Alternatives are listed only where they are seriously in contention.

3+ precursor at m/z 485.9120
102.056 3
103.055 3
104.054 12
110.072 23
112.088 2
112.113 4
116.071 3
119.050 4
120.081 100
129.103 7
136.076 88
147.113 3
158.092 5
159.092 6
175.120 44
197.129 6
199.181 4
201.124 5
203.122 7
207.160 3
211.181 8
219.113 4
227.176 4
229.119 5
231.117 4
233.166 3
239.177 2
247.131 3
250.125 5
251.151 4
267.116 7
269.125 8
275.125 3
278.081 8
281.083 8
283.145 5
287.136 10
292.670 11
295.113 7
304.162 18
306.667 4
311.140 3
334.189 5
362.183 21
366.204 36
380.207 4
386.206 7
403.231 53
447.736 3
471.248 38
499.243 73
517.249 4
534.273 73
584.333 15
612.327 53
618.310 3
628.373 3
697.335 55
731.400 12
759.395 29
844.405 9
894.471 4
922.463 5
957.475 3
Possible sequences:
* [Gln->pyro-Glu]-QLHHLFYMVER, 0.99
Modified residues: cyclisation to pyroglutamate on the N-terminus
Chemical formula: C68H98N18O16S
Mass error: +0.9 ppm
Intensity explained: 85%
Bond coverage: 8 of 10
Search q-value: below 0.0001
Species: Gibberella zeae
Peak labels:
- 102.056: imm E
- 104.054: imm M
- 110.072: imm H
- 112.088: imm R-NH3
- 120.081: imm F
- 136.076: imm Y
- 158.092: y1-NH3
- 175.120: y1
- 197.129: a2
- 201.124: internal VE-CO
- 203.122: internal MV-CO
- 229.119: internal VE
- 231.117: internal MV
- 247.131: internal HH-CO
- 250.125: b4++
- 251.151: internal LH
- 267.116: internal YM-CO
- 275.125: internal HH
- 283.145: internal FY-CO
- 287.136: y2-NH3
- 295.113: internal YM
- 304.162: y2
- 306.667: b5++
- 311.140: internal FY
- 334.189: a3
- 362.183: b3
- 386.206: y3-NH3
- 403.231: y3
- 471.248: a4
- 499.243: b4
- 517.249: y4-NH3
- 534.273: y4
- 584.333: a5
- 612.327: b5
- 697.335: y5
- 731.400: a6
- 759.395: b6
- 844.405: y6
- 922.463: b7

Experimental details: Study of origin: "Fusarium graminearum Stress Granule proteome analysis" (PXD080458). The specimen is from Fusarium graminearum. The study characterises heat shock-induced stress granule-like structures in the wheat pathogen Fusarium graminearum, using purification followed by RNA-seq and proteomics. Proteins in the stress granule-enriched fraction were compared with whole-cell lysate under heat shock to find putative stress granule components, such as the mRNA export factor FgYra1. Sample conditions: extract: stress granule-enriched fraction. The peptides come from proteins digested with trypsin. What were the spectra measured on? Q Exactive.